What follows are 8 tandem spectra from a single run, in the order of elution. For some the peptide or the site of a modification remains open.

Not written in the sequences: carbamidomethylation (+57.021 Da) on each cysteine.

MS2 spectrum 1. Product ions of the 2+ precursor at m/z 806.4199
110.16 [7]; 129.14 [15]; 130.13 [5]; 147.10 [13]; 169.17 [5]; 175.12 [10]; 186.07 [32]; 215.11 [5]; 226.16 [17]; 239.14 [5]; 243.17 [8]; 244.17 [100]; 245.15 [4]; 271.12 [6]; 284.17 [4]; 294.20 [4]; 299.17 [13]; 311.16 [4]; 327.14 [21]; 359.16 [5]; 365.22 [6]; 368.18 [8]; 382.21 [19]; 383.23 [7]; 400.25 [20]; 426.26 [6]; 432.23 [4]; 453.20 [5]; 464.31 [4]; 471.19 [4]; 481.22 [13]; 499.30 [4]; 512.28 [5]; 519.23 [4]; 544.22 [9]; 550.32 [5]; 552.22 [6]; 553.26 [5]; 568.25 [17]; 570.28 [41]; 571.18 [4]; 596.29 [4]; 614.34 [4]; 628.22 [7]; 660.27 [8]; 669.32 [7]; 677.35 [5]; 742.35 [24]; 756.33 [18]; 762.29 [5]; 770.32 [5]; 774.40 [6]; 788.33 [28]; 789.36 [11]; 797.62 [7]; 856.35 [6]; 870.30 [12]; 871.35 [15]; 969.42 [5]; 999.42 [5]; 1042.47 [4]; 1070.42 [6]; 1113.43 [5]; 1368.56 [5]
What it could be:
#1 ANITVNKN(deam)SVPNDPK | 0.60
#2 ANITVN(deam)KNSVPNDPK | 0.35
The site of the modification is ambiguous.
Observed mass: 1610.825 Da
Marked peaks (best match):
| m/z | ion |
|---|---|
| 129.14 | y(1)-H2O |
| 147.10 | y(1) |
| 169.17 | b(2)-NH3 |
| 186.07 | b(2) |
| 226.16 | y(2)-H2O |
| 244.17 | y(2) |
| 271.12 | a(3) |
| 299.17 | b(3) |
| 359.16 | y(3) |
| 382.21 | b(4)-H2O |
| 400.25 | b(4) |
| 471.19 | a(5) |
| 481.22 | b(5)-H2O |
| 499.30 | b(5) |
| 552.22 | y(5)-H2O |
| 570.28 | y(5) |
| 571.18 | y(5) isotope |
| 596.29 | b(6)-NH3 |
| 669.32 | y(6) |
| 756.33 | y(7) |
| 856.35 | b(8) |
| 871.35 | y(8) |
| 999.42 | y(9) |
| 1042.47 | b(10) |
| 1368.56 | b(13) |

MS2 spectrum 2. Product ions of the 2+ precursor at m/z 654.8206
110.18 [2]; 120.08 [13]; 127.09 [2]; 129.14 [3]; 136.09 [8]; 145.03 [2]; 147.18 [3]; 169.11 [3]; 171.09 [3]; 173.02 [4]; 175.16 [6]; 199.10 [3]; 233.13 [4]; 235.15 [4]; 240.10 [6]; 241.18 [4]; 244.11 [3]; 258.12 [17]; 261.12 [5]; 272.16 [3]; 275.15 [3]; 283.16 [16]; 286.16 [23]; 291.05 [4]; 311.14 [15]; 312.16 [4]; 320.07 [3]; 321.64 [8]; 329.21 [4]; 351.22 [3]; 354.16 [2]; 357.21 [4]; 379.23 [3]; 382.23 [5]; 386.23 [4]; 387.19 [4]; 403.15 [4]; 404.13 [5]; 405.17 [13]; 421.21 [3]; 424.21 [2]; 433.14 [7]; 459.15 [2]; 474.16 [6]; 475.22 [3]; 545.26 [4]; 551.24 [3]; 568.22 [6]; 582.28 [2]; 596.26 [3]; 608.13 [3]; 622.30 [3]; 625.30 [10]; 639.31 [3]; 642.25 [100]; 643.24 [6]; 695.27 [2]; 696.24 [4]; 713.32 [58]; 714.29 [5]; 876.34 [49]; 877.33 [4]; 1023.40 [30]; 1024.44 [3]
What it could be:
#1 N(deam)GIFYAPAANNR | 0.99
Bonds covered: 9 of 11
Taxon: Salmonella phage
Observed mass: 1307.627 Da
Marked peaks:
| m/z | ion |
|---|---|
| 120.08 | imm(F) |
| 136.09 | imm(Y) |
| 145.03 | a(2) |
| 173.02 | b(2) |
| 175.16 | y(1) |
| 258.12 | a(3) |
| 272.16 | y(2)-NH3 |
| 286.16 | b(3) |
| 321.64 | y(6)++ |
| 403.15 | y(3) |
| 405.17 | a(4) |
| 433.14 | b(4) |
| 474.16 | y(4) |
| 545.26 | y(5) |
| 568.22 | a(5) |
| 596.26 | b(5) |
| 625.30 | y(6)-NH3 |
| 642.25 | y(6) |
| 643.24 | y(6) isotope |
| 695.27 | y(7)-H2O |
| 696.24 | y(7)-NH3 |
| 713.32 | y(7) |
| 714.29 | y(7) isotope |
| 876.34 | y(8) |
| 877.33 | y(8) isotope |
| 1023.40 | y(9) |
| 1024.44 | y(9) isotope |

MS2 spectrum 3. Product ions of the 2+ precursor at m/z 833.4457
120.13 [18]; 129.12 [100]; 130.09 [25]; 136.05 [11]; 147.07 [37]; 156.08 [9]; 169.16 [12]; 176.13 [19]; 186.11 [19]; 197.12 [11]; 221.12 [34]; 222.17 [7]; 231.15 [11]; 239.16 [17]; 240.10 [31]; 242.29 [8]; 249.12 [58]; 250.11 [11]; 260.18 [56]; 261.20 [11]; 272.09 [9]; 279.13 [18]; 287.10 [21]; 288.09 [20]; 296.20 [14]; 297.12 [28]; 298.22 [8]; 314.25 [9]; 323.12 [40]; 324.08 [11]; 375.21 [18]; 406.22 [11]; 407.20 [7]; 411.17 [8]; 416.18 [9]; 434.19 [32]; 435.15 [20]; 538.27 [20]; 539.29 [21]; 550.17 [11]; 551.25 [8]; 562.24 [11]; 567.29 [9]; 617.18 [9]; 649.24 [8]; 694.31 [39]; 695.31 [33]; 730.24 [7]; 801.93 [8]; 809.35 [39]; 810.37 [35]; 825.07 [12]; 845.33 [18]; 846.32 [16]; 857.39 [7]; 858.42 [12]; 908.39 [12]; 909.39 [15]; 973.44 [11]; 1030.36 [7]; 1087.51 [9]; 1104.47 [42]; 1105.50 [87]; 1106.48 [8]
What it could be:
#1 FTGQKPVVN(deam)GVYDLK | 0.95
Bonds covered: 10 of 14
Taxon: Salmonella phage
Observed mass: 1664.877 Da
Marked peaks:
| m/z | ion |
|---|---|
| 129.12 | y(1)-H2O |
| 136.05 | imm(Y) |
| 147.07 | y(1) |
| 221.12 | a(2) |
| 231.15 | b(2)-H2O |
| 249.12 | b(2) |
| 260.18 | y(2) |
| 375.21 | y(3) |
| 406.22 | a(4) |
| 416.18 | b(4)-H2O |
| 434.19 | b(4) |
| 538.27 | y(4) |
| 562.24 | b(5) |
| 694.31 | y(6) |
| 809.35 | y(7) |
| 857.39 | b(8) |
| 908.39 | y(8) |
| 1087.51 | y(10)-NH3 |
| 1104.47 | y(10) |

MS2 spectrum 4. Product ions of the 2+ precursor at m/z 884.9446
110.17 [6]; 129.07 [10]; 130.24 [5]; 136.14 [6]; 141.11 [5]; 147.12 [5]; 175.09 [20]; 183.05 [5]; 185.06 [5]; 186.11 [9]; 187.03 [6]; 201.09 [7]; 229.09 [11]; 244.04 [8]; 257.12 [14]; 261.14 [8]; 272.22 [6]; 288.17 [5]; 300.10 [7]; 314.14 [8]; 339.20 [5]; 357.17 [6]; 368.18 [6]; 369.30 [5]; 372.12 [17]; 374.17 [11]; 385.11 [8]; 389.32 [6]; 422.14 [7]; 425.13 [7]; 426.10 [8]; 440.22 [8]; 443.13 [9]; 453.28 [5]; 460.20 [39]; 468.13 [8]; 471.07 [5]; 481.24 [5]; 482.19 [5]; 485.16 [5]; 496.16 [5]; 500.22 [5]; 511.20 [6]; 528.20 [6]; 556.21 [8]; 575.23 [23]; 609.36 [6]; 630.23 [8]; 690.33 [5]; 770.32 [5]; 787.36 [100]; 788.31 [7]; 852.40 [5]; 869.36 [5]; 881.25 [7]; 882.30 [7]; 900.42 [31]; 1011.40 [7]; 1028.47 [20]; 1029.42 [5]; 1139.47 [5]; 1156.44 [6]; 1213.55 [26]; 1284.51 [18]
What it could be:
#1 LN(deam)AGQAGQQLPDDATLR | 0.98
Bonds covered: 15 of 16
Observed mass: 1767.875 Da
Marked peaks:
| m/z | ion |
|---|---|
| 175.09 | y(1) |
| 201.09 | a(2) |
| 229.09 | b(2) |
| 272.22 | a(3) |
| 288.17 | y(2) |
| 300.10 | b(3) |
| 339.20 | b(4)-H2O |
| 357.17 | b(4) |
| 372.12 | y(3)-NH3 |
| 389.32 | y(3) |
| 443.13 | y(4)-NH3 |
| 460.20 | y(4) |
| 468.13 | b(5)-NH3 |
| 485.16 | b(5) |
| 528.20 | a(6) |
| 556.21 | b(6) |
| 575.23 | y(5) |
| 690.33 | y(6) |
| 770.32 | y(7)-NH3 |
| 787.36 | y(7) |
| 788.31 | y(7) isotope |
| 852.40 | b(9)-NH3 |
| 869.36 | b(9) |
| 900.42 | y(8) |
| 1011.40 | y(9)-NH3 |
| 1028.47 | y(9) |
| 1029.42 | y(9) isotope |
| 1139.47 | y(10)-NH3 |
| 1156.44 | y(10) |
| 1213.55 | y(11) |
| 1284.51 | y(12) |

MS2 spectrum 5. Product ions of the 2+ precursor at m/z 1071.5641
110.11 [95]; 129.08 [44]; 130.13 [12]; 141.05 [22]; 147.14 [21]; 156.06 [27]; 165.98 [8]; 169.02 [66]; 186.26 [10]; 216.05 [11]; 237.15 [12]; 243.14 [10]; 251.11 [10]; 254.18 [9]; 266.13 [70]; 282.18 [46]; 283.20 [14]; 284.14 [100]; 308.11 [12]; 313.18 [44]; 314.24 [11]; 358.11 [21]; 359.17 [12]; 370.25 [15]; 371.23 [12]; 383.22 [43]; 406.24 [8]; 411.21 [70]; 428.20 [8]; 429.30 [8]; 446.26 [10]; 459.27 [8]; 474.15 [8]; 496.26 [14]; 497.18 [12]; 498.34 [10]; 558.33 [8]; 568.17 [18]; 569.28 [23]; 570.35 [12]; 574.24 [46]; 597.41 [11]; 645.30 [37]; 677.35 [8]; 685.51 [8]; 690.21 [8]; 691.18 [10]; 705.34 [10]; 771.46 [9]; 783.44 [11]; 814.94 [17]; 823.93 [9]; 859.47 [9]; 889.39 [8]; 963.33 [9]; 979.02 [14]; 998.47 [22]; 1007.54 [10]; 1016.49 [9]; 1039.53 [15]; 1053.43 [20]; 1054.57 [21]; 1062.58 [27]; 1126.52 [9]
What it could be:
#1 (+26)-AAIEYAITNDRDSVTLVHK | 0.90
Bonds covered: 13 of 18
Observed mass: 2141.114 Da
Marked peaks:
| m/z | ion |
|---|---|
| 110.11 | imm(H) |
| 129.08 | y(1)-H2O |
| 141.05 | a(2) |
| 147.14 | y(1) |
| 169.02 | b(2) |
| 254.18 | a(3) |
| 266.13 | y(2)-H2O |
| 282.18 | b(3) |
| 284.14 | y(2) |
| 383.22 | y(3) |
| 411.21 | b(4) |
| 496.26 | y(4) |
| 574.24 | b(5) |
| 597.41 | y(5) |
| 645.30 | b(6) |
| 783.44 | y(7) |
| 859.47 | b(8) |
| 1054.57 | y(9) |
| 1062.58 | precursor-H2O++ |

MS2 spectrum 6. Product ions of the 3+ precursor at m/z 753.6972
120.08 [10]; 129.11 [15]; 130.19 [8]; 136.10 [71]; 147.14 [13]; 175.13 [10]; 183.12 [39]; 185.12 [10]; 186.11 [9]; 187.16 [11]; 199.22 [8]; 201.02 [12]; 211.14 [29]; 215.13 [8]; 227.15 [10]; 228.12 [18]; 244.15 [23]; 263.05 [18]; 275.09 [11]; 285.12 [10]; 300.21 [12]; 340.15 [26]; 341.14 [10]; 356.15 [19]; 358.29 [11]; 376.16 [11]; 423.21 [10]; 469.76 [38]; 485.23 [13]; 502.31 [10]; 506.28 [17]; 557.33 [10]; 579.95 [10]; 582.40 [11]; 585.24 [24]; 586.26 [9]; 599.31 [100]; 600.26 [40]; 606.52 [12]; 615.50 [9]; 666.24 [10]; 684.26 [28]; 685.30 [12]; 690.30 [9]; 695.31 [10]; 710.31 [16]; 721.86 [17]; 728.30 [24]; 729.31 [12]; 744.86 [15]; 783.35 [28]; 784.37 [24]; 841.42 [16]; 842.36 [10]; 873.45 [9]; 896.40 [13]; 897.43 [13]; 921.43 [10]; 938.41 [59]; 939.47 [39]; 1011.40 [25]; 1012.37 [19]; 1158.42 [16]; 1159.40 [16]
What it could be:
#1 (ac)-GQYGHVVIDM(ox)YPLEPGSNPK | 0.70
Observed mass: 2258.070 Da
Marked peaks:
| m/z | ion |
|---|---|
| 129.11 | y(1)-H2O |
| 136.10 | imm(Y) |
| 147.14 | y(1) |
| 227.15 | y(2)-NH3 |
| 228.12 | b(2) |
| 244.15 | y(2) |
| 300.21 | y(6)++ |
| 340.15 | y(3)-H2O |
| 358.29 | y(3) |
| 469.76 | y(9)++ |
| 485.23 | y(5)-NH3 |
| 502.31 | y(5) |
| 506.28 | b(9)++ |
| 579.95 | b(10)++ |
| 585.24 | b(5) |
| 586.26 | b(5) isotope |
| 599.31 | y(6) |
| 600.26 | y(6) isotope |
| 666.24 | b(6)-H2O |
| 684.26 | b(6) |
| 685.30 | b(6) isotope |
| 710.31 | y(7)-H2O or b(12)++ |
| 728.30 | y(7) |
| 729.31 | y(7) isotope |
| 783.35 | b(7) |
| 841.42 | y(8) |
| 842.36 | y(8) isotope |
| 896.40 | b(8) |
| 921.43 | y(9)-NH3 |
| 938.41 | y(9) |
| 939.47 | y(9) isotope |
| 1011.40 | b(9) |
| 1012.37 | b(9) isotope |
| 1158.42 | b(10) |

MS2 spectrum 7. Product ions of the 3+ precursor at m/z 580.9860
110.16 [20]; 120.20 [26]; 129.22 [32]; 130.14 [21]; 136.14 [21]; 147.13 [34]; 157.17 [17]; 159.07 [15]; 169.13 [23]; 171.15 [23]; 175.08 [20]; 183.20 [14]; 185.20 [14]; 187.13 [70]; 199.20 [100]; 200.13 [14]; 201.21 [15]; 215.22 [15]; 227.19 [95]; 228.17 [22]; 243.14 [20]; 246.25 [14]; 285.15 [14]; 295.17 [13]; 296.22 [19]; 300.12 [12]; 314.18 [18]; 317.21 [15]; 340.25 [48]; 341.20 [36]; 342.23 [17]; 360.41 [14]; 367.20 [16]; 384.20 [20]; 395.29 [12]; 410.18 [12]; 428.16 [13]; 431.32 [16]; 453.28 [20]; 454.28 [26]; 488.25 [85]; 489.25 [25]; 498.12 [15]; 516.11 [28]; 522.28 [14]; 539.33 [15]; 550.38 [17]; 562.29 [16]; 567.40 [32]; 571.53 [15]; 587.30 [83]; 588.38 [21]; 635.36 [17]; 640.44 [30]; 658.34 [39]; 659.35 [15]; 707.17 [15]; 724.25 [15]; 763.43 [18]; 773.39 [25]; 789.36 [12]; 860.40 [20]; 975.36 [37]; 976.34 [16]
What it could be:
#1 ILLIN(deam)PTDSDAVGNAVK | 0.35
#2 ILLINPTDSDAVGNAVK isolated at M+1 | 0.30
Observed mass: 1739.936 Da
Marked peaks (best match):
| m/z | ion |
|---|---|
| 147.13 | y(1) |
| 159.07 | y(3)++ |
| 199.20 | a(2) |
| 227.19 | b(2) |
| 246.25 | y(2) |
| 300.12 | y(3)-NH3 |
| 317.21 | y(3) |
| 340.25 | b(3) |
| 431.32 | y(4) |
| 453.28 | b(4) |
| 488.25 | y(5) |
| 489.25 | y(5) isotope |
| 550.38 | b(5)-H2O |
| 587.30 | y(6) |
| 588.38 | y(6) isotope |
| 658.34 | y(7) |
| 659.35 | y(7) isotope |
| 773.39 | y(8) |
| 860.40 | y(9) |
| 975.36 | y(10) |
| 976.34 | y(10) isotope |

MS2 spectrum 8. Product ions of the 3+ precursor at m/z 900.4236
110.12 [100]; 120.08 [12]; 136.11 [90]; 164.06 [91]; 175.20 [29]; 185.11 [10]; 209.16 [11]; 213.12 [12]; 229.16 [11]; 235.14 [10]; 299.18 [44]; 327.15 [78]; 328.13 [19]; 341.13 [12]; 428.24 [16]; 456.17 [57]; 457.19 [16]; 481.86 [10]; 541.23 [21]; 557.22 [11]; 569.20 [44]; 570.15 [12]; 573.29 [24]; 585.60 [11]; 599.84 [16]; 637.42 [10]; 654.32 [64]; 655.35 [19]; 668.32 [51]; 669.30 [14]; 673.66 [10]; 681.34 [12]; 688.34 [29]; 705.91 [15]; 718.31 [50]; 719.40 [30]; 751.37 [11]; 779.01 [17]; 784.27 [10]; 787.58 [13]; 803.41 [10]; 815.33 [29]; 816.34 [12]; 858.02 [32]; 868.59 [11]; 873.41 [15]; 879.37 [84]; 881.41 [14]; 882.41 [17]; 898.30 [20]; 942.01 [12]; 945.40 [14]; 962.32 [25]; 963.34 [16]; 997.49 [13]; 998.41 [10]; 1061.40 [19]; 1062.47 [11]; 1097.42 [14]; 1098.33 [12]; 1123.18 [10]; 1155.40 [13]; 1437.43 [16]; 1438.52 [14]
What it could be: not identified
Observed mass: 2698.249 Da

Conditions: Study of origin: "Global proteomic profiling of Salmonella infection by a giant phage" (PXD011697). Biological source: Salmonella phage SPN3US. Sample details: material: cells; medium: M9CA medium with glucose. For digestion, trypsin was used. These spectra were measured on Orbitrap Fusion Lumos. The fragment scans are low resolution (about ±0.5 m/z).